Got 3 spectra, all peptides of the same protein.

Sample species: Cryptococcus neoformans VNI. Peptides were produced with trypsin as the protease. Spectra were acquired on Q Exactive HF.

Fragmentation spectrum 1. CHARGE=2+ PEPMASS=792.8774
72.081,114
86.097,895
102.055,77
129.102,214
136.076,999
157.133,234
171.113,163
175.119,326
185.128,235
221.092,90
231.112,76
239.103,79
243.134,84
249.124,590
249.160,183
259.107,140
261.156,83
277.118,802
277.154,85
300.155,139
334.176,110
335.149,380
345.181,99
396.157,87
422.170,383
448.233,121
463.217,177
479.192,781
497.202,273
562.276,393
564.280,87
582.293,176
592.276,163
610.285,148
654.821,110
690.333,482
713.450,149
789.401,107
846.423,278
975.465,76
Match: EFYGLEGVQNLC[+57.0215]R - near certain, 99%
Annotated peaks:
  72.081 V immonium
  86.097 L/I immonium
  102.055 a1
  136.076 Y immonium
  171.113 int GL
  175.119 y1
  221.092 int YG
  243.134 int LE
  249.124 a2
  259.107 b2-H2O
  277.118 b2
  300.155 int GLE
  334.176 int YGL
  335.149 y2
  422.170 b3-H2O
  448.233 y3
  463.217 int YGLE
  479.192 b4-H2O
  497.202 b4
  562.276 y4
  564.280 y10-H2O 2+
  582.293 a5
  592.276 b5-H2O
  610.285 b5
  654.821 y11 2+
  690.333 y5
  789.401 y6
  846.423 y7
  975.465 y8

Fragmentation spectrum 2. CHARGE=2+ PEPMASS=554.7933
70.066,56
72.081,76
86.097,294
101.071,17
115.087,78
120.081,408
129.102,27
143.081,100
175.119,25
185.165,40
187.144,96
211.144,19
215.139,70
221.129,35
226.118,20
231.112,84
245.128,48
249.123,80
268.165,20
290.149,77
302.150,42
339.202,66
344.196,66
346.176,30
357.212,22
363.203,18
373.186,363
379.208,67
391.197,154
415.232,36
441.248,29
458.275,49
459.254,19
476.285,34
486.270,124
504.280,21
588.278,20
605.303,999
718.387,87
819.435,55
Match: AAFTIPEFGR - near certain, 99%
Annotated peaks:
  70.066 P immonium
  86.097 L/I immonium
  115.087 a2
  120.081 F immonium
  143.081 b2
  175.119 y1
  187.144 int TI-CO
  211.144 int IP
  215.139 int TI
  221.129 int FT-CO
  231.112 int FT-H2O
  249.123 int FT
  290.149 b3
  363.203 a4
  373.186 b4-H2O
  379.208 y3
  391.197 b4
  476.285 a5
  486.270 b5-H2O
  504.280 b5
  588.278 y5-NH3
  605.303 y5
  718.387 y6
  819.435 y7

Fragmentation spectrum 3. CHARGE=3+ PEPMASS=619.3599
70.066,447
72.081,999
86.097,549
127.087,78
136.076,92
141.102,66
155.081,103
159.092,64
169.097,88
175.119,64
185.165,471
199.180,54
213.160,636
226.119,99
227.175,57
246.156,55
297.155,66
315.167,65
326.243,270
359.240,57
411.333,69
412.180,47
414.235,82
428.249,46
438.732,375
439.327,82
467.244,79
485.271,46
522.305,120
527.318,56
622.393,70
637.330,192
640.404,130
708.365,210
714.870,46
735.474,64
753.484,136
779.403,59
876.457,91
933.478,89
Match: VLLLGSGLVAGPAADYIAR - near certain, 99%
Annotated peaks:
  70.066 P immonium
  72.081 V immonium
  86.097 L/I immonium
  127.087 int GP-CO
  136.076 Y immonium
  141.102 int PA-CO
  155.081 int GP
  169.097 int PA
  175.119 y1
  185.165 a2
  199.180 int LL-CO
  213.160 b2
  226.119 int AGP
  227.175 int LL
  246.156 y2
  297.155 int AGPA
  315.167 int LGSG
  326.243 b3
  359.240 y3
  411.333 a4
  438.732 y8 2+
  439.327 b4
  467.244 y9 2+
  522.305 y4
  622.393 b7-H2O
  637.330 y5
  640.404 b7
  708.365 y6
  735.474 b8-H2O
  753.484 b8
  779.403 y7
  876.457 y8
  933.478 y9

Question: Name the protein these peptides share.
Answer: Spermidine synthase (CNAG_03476, J9VTF4).

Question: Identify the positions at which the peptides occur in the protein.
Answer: AAFTIPEFGR (273-282), VLLLGSGLVAGPAADYIAR (309-327), EFYGLEGVQNLCR (534-546).

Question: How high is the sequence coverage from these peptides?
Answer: The peptides cover 42 of the 750 residues, i.e. 6%.